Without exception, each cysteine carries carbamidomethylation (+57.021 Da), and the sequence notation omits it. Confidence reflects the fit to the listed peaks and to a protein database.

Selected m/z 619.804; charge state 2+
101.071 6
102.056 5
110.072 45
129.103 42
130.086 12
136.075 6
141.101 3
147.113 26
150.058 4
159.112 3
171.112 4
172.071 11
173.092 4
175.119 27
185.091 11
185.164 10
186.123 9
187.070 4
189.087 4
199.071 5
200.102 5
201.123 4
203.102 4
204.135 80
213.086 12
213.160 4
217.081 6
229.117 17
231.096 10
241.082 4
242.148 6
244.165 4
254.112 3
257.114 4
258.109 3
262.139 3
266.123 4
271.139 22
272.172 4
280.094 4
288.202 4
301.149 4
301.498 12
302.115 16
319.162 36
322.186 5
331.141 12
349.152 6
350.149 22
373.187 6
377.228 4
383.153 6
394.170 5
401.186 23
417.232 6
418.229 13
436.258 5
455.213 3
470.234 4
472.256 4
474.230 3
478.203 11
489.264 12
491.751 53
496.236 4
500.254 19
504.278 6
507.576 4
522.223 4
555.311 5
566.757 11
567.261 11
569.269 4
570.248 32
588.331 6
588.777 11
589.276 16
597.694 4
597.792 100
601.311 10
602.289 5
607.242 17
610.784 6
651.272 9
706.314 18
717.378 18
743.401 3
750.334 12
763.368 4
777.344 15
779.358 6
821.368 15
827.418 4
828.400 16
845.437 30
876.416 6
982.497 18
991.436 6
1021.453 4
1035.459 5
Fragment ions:
ion	m/z
y1 +K	147.113
y2 +G	204.135
y3 +D	319.162
y4 +V	418.229
y5 +A	489.264
y6 +V	588.331
y7 +E	717.378
y8 +Q	845.437
y9 +H	982.497
y9^2	491.751
b2 +[Delta:H(2)C(2)]-TE	257.114
b3 +H	394.170
b4 +Q	522.223
b5 +E	651.272
b6 +V	750.334
b7 +A	821.368
b9 +VD	1035.459
y1-H2O	129.103
y1-NH3	130.086
y2-H2O	186.123
y3-H2O	301.149
y8-H2O	827.418
y8-NH3	828.400
a2	229.117
imm(Q)	101.071
imm(E)	102.056
imm(H)	110.072
Assignment: [Delta:H(2)C(2)]-TEHQEVAVDGK (80%)

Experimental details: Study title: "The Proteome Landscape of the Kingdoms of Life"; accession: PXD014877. Conditions of this sample: organism: Gallus gallus; fraction: high-pH fraction 7. Proteins were digested with trypsin. Instrument: Q Exactive; fragmentation: HCD.